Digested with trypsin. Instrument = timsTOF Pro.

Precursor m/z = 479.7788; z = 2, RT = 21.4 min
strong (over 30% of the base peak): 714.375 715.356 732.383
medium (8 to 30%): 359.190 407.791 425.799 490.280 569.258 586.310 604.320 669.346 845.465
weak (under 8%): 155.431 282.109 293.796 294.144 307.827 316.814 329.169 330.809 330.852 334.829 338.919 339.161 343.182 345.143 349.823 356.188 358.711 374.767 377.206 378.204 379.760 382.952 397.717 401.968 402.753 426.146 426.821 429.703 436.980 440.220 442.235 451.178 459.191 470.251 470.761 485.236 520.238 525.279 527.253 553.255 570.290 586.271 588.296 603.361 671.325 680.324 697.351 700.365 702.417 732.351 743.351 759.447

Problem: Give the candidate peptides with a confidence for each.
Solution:
  LIQNLETK (confidence 0.99)

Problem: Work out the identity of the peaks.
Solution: y6 at 732.383, y6-NH3 at 715.356, y6-H2O at 714.375, y5 at 604.320, y4 at 490.280, y7 at 845.465, y3-H2O at 359.190, y5-H2O at 586.310, y3 at 377.206, IQN internal at 356.188

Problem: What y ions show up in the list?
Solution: y3, y4, y5, y6 and y7.

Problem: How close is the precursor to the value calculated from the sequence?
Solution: The calculated m/z equals 479.7820; accordingly, the error equals -6.7 ppm.

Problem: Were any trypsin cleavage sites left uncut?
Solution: Count: 0.

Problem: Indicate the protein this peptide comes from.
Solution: L1 transposable element RRM domain-containing protein (A0ABI0P2I1), residues 41 to 48; the same sequence is also encoded elsewhere (other genes: 8).